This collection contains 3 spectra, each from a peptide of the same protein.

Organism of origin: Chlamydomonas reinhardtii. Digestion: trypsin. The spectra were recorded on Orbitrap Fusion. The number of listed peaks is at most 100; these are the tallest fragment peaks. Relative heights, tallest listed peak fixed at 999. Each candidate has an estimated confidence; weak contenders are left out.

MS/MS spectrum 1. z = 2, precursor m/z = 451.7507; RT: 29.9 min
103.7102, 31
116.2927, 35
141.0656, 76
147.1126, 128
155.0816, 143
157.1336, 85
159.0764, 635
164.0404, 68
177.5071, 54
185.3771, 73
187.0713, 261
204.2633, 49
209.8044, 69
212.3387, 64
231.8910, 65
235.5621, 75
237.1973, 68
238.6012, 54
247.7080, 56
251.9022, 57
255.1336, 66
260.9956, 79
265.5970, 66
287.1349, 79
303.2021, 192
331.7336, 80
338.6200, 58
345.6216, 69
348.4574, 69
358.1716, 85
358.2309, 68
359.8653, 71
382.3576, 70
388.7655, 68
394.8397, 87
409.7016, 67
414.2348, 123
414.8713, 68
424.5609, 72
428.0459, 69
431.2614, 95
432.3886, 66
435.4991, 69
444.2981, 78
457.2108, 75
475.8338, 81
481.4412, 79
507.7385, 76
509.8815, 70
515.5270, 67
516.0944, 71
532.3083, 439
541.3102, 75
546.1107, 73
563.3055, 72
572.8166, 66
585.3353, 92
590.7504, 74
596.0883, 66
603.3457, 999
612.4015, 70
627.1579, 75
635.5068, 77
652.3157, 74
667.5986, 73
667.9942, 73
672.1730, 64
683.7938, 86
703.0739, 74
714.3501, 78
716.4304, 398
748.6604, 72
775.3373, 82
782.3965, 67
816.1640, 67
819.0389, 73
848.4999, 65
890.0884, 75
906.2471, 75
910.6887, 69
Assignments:
147.1126 → y1
159.0764 → a2
187.0713 → b2
287.1349 → TQG internal
303.2021 → y3
358.1716 → ATQG internal
414.2348 → y4-NH3
431.2614 → y4
532.3083 → y5
585.3353 → y6-H2O
603.3457 → y6
716.4304 → y7
Best match: DALATQGVK (confidence 99%)

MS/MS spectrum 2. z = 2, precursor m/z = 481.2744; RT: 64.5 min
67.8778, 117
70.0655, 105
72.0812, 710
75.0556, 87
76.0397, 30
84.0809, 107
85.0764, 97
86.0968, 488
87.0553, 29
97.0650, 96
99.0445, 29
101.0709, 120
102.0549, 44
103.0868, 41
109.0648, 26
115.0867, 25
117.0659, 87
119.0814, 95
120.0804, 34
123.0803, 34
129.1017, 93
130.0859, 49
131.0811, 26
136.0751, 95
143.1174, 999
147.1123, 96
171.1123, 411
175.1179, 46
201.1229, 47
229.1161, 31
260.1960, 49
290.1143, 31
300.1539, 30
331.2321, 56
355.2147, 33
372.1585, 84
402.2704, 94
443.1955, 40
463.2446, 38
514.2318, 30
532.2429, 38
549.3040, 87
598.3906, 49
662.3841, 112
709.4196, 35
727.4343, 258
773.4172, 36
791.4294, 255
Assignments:
72.0812 → imm V
84.0809 → imm K-NH3
86.0968 → imm L/I
102.0549 → imm E
129.1017 → y1-H2O
130.0859 → y1-NH3
143.1174 → a2
147.1123 → y1
171.1123 → b2
201.1229 → VE-CO internal
229.1161 → VE internal
260.1960 → y2
290.1143 → M[Oxidation]AA internal
300.1539 → b3
331.2321 → y3
402.2704 → y4
549.3040 → y5
598.3906 → y6-CH4SO
662.3841 → y6
727.4343 → y7-CH4SO
773.4172 → y7-H2O
791.4294 → y7
Best match: AVELM[Oxidation]AALK (confidence 99%)

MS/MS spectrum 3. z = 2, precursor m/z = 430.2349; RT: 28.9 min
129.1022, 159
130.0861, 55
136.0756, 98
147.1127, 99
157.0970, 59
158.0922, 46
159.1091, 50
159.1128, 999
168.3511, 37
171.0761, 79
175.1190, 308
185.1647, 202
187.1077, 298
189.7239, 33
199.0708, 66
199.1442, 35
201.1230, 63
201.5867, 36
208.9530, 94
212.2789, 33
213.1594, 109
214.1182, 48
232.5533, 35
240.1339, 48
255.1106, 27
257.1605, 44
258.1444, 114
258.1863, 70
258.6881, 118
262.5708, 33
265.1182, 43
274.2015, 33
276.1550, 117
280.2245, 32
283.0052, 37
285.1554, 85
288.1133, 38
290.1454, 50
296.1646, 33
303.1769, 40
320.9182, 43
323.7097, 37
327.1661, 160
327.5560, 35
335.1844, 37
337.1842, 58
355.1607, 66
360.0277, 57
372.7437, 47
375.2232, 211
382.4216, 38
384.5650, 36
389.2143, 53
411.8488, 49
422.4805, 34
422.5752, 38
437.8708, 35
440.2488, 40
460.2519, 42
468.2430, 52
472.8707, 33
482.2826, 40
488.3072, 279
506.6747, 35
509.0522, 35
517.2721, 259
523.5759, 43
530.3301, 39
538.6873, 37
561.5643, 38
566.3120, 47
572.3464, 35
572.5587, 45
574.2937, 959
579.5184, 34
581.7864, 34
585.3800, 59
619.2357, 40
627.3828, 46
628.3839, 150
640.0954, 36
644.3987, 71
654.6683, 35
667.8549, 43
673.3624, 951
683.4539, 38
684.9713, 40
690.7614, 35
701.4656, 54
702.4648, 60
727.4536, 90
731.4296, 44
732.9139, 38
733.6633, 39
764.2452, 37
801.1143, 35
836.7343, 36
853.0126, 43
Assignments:
129.1022 → VG-CO internal
157.0970 → VG internal
158.0922 → y1-NH3
159.1128 → a2
175.1190 → y1
187.1077 → b2
199.1442 → VV internal
214.1182 → VGG internal
285.1554 → VGGA internal
290.1454 → y2
337.1842 → y7++
389.2143 → y3
460.2519 → y4
517.2721 → y5
574.2937 → y6
673.3624 → y7
Best match: SVVGGAVDR (confidence 99%)
Apparently also in the isolation window: ESGVIVEK, charge 2, m/z 430.74; its peaks: y1 147.1127, y2 276.1550, y3 375.2232, y4 488.3072, y6 644.3987, y7 731.4296

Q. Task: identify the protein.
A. histone deacetylase (CHLRE_11g467785v5, A0A2K3D807).

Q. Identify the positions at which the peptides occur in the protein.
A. AVELMAALK (17-25), SVVGGAVDR (108-116), DALATQGVK (148-156).

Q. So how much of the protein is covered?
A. 27 of 551 residues (5%).